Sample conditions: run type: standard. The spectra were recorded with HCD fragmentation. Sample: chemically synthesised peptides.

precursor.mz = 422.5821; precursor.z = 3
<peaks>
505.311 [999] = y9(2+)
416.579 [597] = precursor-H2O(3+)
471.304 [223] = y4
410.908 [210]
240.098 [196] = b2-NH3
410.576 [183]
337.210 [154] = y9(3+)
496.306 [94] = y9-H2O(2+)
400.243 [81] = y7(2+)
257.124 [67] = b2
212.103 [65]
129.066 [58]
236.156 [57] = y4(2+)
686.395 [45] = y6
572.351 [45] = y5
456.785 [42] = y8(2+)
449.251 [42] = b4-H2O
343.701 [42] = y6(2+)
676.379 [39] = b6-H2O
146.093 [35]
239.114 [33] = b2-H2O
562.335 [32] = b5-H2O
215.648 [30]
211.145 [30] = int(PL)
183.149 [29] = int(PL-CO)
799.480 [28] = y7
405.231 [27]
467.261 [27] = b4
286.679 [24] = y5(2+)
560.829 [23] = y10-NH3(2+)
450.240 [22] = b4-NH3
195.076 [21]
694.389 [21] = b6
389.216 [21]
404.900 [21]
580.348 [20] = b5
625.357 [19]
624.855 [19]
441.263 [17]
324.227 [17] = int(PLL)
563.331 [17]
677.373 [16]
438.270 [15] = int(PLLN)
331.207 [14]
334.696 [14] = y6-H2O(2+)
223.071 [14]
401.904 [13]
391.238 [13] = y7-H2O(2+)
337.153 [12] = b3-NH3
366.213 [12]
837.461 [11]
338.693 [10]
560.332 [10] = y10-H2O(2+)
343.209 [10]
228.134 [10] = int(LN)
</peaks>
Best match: QQPLLNTPARK
Confidence in the match: 99%
Also possible: nothing close
Modifications: none | Calculated mass: 1264.7252 Da | Backbone bonds with an ion: 6 of 10 | Observed mass: 1264.724 Da